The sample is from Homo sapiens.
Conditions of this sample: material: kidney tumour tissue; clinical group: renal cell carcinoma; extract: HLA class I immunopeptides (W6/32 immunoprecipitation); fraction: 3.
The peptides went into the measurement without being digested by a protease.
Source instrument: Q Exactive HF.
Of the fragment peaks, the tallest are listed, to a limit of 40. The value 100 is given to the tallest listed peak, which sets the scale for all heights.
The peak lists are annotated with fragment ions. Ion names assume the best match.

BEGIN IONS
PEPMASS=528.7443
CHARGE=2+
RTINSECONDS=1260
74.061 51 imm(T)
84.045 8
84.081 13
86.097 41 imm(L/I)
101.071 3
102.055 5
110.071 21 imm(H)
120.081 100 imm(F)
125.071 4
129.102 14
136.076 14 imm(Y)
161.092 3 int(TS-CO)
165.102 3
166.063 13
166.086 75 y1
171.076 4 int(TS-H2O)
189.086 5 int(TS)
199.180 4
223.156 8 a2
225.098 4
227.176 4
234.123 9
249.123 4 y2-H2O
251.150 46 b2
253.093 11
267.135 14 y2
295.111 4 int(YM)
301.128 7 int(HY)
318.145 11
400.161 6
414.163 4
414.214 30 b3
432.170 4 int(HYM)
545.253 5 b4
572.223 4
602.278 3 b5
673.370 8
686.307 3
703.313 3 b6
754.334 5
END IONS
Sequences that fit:
  LHYMGTSTF | 99%
Chemical formula: C48H69N11O14S | Monoisotopic mass: 1055.4746 Da | Precursor error: -0.5 ppm | Explained intensity: 76% | Bonds covered: 7 of 8 | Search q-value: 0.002 | Organism: Homo sapiens | Stretches of unproven order: L1-H2